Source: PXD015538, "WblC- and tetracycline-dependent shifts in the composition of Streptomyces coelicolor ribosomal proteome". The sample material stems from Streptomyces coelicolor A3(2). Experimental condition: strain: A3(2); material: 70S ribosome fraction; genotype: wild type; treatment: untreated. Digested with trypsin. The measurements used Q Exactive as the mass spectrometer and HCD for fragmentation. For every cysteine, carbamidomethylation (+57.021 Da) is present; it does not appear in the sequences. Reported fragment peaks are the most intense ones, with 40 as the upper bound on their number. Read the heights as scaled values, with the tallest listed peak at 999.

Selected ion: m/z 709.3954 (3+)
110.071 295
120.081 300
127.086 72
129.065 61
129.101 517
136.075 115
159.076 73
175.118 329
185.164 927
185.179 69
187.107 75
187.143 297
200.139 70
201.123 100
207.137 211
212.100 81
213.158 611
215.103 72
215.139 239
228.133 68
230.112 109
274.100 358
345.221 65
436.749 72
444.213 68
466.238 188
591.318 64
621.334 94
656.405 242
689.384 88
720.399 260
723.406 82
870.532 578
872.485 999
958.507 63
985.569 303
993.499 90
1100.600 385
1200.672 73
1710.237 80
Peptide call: IVITGDVTQVDLPGGTKSGLR [0.90]
Modifications: none; Formula: C92H160N26O31; Theoretical neutral mass: 2125.1743 Da; Explained intensity: 59%; Backbone bonds with an ion: 6 of 20; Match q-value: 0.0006; Source protein: PhoH-like protein (SCO2532, Q9L2L5); Order taken from the database: I1-V2, I3-V10, P13-S18, G19-L20
Fragment annotation: [(159.076, "int(TG)"), (175.118, "y1"), (185.164, "a2"), (187.107, "int(DV-CO)"), (187.143, "int(IT-CO)"), (200.139, "int(QV-CO)"), (201.123, "int(VT)"), (212.100, "int(PGG)"), (213.158, "b2"), (215.103, "int(DV)"), (215.139, "int(IT)"), (228.133, "int(QV)"), (230.112, "int(TQ)"), (274.100, "int(TGD)"), (345.221, "y3"), (436.749, "y9^2"), (872.485, "y9"), (985.569, "y10"), (1100.600, "y11")]